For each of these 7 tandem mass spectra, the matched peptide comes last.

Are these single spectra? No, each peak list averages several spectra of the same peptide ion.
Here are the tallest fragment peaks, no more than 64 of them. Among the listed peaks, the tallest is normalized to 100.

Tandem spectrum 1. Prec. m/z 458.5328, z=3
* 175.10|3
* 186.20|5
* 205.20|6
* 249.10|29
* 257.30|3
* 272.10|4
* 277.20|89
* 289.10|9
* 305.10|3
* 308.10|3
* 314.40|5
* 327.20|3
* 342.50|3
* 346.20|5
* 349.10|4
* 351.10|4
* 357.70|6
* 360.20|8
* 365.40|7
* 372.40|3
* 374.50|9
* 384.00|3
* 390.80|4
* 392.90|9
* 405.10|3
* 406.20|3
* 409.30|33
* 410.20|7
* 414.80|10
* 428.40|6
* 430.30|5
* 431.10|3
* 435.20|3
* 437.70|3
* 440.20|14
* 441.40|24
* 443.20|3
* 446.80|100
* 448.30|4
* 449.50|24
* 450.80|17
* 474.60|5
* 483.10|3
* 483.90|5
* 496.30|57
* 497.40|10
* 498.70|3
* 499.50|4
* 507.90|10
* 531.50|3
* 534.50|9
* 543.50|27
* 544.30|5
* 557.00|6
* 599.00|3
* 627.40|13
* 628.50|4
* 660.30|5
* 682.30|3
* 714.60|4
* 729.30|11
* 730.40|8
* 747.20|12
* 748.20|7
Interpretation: C(+57.02)QAWNSMSPHR (confidence 99%)
Annotation: y1 175.10, b2-17 272.10, y7^3 277.20, b2 289.10, y6^2 357.70, b3 360.20, b6^2 374.50, y3 409.30, y3+i 410.20, y7^2 414.80, y4 496.30, y4+i 497.40, y8^2 507.90, y9-18^2 534.50, y9^2 543.50, y5 627.40, y5+i 628.50, b5 660.30, b6-18 729.30, b6 747.20, b6+i 748.20

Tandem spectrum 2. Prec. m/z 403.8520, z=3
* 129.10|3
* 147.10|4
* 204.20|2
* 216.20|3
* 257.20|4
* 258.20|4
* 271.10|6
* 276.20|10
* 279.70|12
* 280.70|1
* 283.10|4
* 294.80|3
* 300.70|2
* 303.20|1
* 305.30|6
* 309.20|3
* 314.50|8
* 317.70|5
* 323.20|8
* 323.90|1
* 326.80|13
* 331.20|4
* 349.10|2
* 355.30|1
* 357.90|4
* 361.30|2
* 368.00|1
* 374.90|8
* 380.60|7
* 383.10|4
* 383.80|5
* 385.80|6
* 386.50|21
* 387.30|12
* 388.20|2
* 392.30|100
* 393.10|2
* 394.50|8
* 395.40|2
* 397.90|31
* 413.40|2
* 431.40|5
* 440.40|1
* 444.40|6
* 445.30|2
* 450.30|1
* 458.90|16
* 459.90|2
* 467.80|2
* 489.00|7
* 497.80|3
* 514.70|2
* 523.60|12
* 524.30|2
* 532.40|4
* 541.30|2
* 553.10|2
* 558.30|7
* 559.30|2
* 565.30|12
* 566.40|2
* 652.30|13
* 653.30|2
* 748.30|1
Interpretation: SKDLNSC(+57.02)EEK (confidence 99%)
Annotation: y1-18 129.10, y1 147.10, b2 216.20, y2 276.20, b5^2 279.70, b6^2 323.20, y5^2 326.80, b3 331.20, y6-18^2 or y9^3 374.90, y6^2 383.80, b7-18^2 394.50, precursor-18^3 397.90, b4 444.40, b4+i 445.30, b8-18^2 458.90, b8^2 467.80, y8^2 497.80, b9-18^2 or b9-17^2 523.60, b9^2 532.40, b5-17 541.30, b5 558.30, b5+i 559.30, y4 565.30, y4+i 566.40, y5 652.30, y5+i 653.30

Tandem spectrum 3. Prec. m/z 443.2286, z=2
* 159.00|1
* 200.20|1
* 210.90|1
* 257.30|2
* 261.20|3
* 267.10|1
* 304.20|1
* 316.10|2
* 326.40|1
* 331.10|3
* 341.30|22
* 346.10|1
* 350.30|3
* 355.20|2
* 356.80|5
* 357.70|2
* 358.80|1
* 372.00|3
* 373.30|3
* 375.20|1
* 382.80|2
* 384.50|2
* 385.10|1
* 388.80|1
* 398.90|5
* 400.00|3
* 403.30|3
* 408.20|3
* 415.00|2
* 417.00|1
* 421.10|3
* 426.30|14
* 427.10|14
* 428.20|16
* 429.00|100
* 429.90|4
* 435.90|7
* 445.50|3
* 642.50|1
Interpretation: MEGNLPPK (confidence 90%)
Annotation: b2 261.20, y3 341.30

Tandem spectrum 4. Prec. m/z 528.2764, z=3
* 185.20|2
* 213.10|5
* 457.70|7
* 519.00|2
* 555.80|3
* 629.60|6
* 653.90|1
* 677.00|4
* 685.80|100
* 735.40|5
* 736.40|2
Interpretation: IVLM(+15.99)PVHTDADIDK (confidence 90%)
Annotation: a2 185.20, b2 213.10, y10^2 555.80, y11^2 629.60, y12-18^2 677.00, y12^2 685.80, y13^2 735.40

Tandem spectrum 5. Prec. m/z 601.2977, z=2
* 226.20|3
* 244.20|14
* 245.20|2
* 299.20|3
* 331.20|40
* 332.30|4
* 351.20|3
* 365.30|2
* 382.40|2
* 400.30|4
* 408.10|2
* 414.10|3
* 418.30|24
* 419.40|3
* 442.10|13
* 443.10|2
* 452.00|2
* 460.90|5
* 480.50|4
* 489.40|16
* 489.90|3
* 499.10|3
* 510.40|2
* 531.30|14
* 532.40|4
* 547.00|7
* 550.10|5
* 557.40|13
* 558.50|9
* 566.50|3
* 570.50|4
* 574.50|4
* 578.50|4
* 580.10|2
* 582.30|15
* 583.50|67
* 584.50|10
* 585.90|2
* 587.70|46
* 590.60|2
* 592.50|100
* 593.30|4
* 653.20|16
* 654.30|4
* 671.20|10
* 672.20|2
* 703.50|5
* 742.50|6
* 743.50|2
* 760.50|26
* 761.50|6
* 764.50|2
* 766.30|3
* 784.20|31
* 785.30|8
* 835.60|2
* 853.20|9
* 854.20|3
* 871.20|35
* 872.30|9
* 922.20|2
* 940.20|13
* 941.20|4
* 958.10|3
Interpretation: Q(-17.03)LGC(+57.02)GTALSSPK (confidence 99%)
Annotation: y2-18 226.20, y2 244.20, y3 331.20, y4-18 400.30, a4 414.10, y4 418.30, y4+i 419.40, b4 442.10, b4+i 443.10, y10^2 489.40, b5 499.10, y5 531.30, y5+i 532.40, b6-18 582.30, precursor-18^2 592.50, b7-18 653.20, b7 671.20, b7+i 672.20, y7 703.50, y8-18 742.50, y8 760.50, y8+i 761.50, b8-18 766.30, b8 784.20, b8+i 785.30, b9-18 853.20, b9-18+i 854.20, b9 871.20, b9+i 872.30

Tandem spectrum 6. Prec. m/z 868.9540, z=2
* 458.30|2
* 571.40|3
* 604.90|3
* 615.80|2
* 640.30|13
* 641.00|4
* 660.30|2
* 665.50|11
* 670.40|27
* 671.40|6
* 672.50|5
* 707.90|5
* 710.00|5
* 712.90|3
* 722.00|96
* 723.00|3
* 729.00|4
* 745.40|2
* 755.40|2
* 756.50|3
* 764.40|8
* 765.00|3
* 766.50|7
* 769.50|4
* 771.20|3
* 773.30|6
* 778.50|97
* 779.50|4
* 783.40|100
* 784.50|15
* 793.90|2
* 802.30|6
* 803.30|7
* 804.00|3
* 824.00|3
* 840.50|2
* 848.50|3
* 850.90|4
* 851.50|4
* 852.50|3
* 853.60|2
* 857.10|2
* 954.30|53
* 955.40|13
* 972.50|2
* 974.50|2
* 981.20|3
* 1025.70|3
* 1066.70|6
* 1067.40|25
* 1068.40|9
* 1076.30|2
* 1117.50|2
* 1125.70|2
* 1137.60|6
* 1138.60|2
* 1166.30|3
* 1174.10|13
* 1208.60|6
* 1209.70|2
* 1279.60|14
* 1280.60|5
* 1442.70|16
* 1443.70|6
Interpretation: RDWLVIPDAAAAYIY (confidence 95%)
Annotation: b4 571.40, b12^2 640.30, b5 670.40, b13^2 722.00, a6 755.40, b6-17 766.50, b14^2 778.50, b6 783.40, b6+i 784.50, y9 954.30, y9+i 955.40, b9 1066.70, y10 1067.40, y10+i 1068.40, b10 1137.60, b10+i 1138.60, b11 1208.60, b11+i 1209.70, y12 or b12 1279.60, b13 1442.70, b13+i 1443.70

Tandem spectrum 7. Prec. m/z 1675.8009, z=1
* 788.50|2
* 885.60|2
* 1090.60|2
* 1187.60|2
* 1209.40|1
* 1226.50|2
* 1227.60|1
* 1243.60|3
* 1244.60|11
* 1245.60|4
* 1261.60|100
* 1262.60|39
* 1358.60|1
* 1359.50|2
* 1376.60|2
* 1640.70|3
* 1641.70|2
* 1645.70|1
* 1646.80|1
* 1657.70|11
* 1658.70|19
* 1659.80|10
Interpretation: IVSDGNGMNAWVAWR (confidence 90%)
Annotation: b12-18 1226.50, y11-18 1243.60, b12 1244.60, b12+i 1245.60, y11 1261.60, y11+i 1262.60, precursor-18 1657.70, precursor-17 1658.70

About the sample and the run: Sample origin: Gallus gallus. For these spectra the fragmentation method was CID. MS2 resolution: low (0.5 m/z tolerance).